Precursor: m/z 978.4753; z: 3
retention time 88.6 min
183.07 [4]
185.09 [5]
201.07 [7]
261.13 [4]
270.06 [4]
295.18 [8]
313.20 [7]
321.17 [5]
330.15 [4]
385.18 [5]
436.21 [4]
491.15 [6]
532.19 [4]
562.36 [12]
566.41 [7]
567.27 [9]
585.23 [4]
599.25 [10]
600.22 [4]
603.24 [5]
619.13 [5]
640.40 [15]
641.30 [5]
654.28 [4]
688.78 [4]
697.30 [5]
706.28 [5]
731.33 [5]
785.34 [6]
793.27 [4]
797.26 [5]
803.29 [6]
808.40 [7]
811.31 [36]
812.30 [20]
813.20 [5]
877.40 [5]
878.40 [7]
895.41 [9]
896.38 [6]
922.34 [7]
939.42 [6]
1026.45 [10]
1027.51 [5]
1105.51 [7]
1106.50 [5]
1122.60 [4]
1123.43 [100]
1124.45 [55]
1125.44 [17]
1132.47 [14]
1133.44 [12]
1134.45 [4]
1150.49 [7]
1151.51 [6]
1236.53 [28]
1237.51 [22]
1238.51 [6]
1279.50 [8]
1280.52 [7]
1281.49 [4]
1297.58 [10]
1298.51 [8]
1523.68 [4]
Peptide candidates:
1) VTTTYNQSPASFLSSILPSQPDYN(+0.98)SSK (prob. 98%)
Chemical formula: C129H197N31O47 | Intensity explained: 69% | Bonds covered: 14 of 26 | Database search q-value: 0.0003 | From protein: Myotilin (MYOT, Q9UBF9) | Taxon: Homo sapiens | Precursor neutral mass: 2932.404 Da
Annotated peaks: 183.07 b2-H2O+; 201.07 b2+; 321.17 y3+; 385.18 b4-H2O+; 436.21 y4+; 562.36 y10++; 599.25 y5+; 600.22 y5+ 13C; 793.27 y7-H2O+; 808.40 b7+; 811.31 y7+; 812.30 y7+ 13C; 877.40 b8-H2O+; 878.40 b8-NH3+; 895.41 b8+; 896.38 b8+ 13C; 922.34 y8-NH3+; 939.42 y8+; 1026.45 y9+; 1027.51 y9+ 13C; 1105.51 y10-H2O+; 1123.43 y10+; 1124.45 y10+ 13C; 1132.47 b11-H2O+; 1150.49 b11+; 1151.51 b11+ 13C; 1236.53 y11+; 1237.51 y11+ 13C; 1279.50 b12-H2O+; 1297.58 b12+; 1298.51 b12+ 13C; 1523.68 y14+

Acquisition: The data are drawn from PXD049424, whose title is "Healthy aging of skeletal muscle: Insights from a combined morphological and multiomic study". The material is from Homo sapiens. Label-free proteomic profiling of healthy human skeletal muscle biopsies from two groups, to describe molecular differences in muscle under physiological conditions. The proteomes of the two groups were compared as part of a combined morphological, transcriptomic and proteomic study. The sample: material: skeletal muscle biopsy; clinical group: healthy (no neuromuscular disorder); extract: whole tissue protein lysate, tryptic digest. Cleavage enzyme: trypsin. MS/MS on Orbitrap Fusion Lumos, fragmentation by HCD. Fragment tolerance: 0.5 m/z.